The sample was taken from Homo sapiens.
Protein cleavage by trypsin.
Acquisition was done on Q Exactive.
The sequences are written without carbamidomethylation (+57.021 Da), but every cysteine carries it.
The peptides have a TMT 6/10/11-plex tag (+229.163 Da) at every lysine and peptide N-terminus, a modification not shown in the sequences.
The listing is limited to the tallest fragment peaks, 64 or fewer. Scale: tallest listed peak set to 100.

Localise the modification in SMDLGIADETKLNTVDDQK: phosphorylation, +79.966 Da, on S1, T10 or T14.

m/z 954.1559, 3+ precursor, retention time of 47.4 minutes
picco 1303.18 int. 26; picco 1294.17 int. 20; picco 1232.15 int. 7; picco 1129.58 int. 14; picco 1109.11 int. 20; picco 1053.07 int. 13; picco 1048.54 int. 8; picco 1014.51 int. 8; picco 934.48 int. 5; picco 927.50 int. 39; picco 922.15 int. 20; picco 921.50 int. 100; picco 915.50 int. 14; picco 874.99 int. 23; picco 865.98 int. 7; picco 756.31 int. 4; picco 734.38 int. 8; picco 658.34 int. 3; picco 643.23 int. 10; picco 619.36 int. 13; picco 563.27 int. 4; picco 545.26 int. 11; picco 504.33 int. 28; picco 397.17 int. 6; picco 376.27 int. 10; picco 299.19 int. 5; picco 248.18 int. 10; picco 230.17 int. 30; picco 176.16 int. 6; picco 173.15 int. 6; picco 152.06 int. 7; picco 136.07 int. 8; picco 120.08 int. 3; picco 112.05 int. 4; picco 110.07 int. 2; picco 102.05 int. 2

Ion evidence (b3 at 643.23, y11(2+) at 874.99 and y15(2+) at 1053.07) fits S1, not T10. Compatible with b3 at 643.23, y11(2+) at 874.99 and y15(2+) at 1053.07: S1. Not compatible: T14. Modified at S1: S[+79.9663]MDLGIADETKLNTVDDQK.

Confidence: 0.99
Assigned peaks:
102.05  imm. E
230.17  cleaved tag
376.27  y1
397.17  b1
504.33  y2
545.26  b3-H3PO4
619.36  y3
643.23  b3
658.34  b4-H3PO4
734.38  y4
756.31  b4
865.98  y11-H2O(2+)
874.99  y11(2+)
921.50  p-H3PO4(3+)
1014.51  b14(2+)
1048.54  y7
1053.07  y15(2+)